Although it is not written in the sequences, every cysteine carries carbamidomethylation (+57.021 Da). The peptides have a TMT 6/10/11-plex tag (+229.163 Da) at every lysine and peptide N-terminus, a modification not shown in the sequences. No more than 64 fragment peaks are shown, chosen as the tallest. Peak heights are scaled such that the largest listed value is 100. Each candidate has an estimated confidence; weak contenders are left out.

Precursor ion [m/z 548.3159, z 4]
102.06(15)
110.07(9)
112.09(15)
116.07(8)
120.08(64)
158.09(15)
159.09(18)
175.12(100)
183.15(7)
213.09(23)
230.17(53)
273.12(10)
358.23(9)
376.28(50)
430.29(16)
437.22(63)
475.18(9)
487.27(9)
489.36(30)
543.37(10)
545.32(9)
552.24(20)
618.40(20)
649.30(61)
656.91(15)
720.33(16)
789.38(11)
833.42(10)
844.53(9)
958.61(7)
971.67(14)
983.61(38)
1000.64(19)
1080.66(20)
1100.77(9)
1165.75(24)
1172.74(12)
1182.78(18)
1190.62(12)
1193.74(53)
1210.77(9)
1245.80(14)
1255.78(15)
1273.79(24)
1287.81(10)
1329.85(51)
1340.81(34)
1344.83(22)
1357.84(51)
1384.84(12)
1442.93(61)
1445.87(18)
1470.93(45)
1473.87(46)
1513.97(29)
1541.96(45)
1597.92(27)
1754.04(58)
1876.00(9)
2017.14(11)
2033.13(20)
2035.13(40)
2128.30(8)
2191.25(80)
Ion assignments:
y1	175.12
Imm-F	120.08
y3	437.22
a8	1442.93
y5	649.30
b11	1754.04
b6-NH3	1193.74
tag ion	230.17
a7	1329.85
b7	1357.84
b8	1470.93
b9	1541.96
b4-NH3	983.61
b7-NH3	1340.81
a9	1513.97
PD internal	213.09
b5-NH3	1080.66
y4	552.24
b4	1000.64
a6	1182.78
y6	720.33
y1-NH3	158.09
Imm-E	102.06
Imm-R-NH3	112.09
y10	1190.62
y2-NH3	273.12
y7	833.42
b1	358.23
PDFD internal	475.18
b2	487.27
b6	1210.77
b3	844.53
Peptide: QEKRPLFLAPDFDR 0.99
Modifications: only the fixed ones; Chemical formula: C95[13C]8H162N24[15N]2O26; Explained intensity: 63%; Backbone bonds with an ion: 11 of 13; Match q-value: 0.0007; Protein: Very-long-chain (3R)-3-hydroxyacyl-CoA dehydratase 3 (HACD3, Q9P035); Protein's organism: Homo sapiens; Precursor neutral mass: 2189.234 Da; Order not fixed by the main ion series: P5-L6, F12-D13

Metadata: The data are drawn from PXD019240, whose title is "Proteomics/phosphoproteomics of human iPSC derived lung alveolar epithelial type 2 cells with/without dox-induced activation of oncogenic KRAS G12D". Biological source: Homo sapiens. Protease used: trypsin. Instrument = Q Exactive HF-X. Fragments with a clear isotope pattern were recalculated as singly charged ions.